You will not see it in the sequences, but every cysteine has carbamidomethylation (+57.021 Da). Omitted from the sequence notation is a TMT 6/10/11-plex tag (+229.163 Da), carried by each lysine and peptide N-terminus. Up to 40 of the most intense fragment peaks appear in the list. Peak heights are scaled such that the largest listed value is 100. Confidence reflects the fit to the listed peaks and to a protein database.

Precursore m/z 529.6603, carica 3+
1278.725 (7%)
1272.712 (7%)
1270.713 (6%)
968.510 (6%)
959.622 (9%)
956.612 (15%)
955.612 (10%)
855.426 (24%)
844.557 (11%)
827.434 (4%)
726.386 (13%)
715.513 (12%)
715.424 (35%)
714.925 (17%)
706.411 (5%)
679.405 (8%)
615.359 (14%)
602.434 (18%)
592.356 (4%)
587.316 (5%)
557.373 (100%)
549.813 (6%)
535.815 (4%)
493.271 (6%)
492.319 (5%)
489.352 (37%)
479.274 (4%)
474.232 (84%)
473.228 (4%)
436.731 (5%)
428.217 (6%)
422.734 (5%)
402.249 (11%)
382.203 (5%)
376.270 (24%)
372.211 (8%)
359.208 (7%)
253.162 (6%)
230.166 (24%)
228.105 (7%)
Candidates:
#1 EDLRELLLK, 0.65
#2 EDIRELILK, 0.35
Leucine and isoleucine cannot be told apart here.
Peak identities under the best match: 230.166 = cleaved tag, 359.208 = b1+, 372.211 = b4++, 376.270 = y1+, 428.217 = b5-NH3++, 436.731 = b5++, 474.232 = b2+, 489.352 = y2+, 492.319 = y6-NH3++, 493.271 = b6++, 549.813 = b7++, 557.373 = y7++, 587.316 = b3+, 602.434 = y3+, 715.513 = y4+, 726.386 = b4-NH3+, 844.557 = y5+, 855.426 = b5-NH3+, 968.510 = b6-NH3+

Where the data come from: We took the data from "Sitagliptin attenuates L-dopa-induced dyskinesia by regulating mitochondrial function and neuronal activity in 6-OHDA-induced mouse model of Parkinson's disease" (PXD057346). This one is from Mus musculus. Conditions of this sample: run type: fraction series; material: striatum; mixed conditions: vehicle + L-dopa and sitagliptin + L-dopa; fraction: fraction 03. Cleavage enzyme: trypsin. Measured on Orbitrap Exploris 240 (HCD).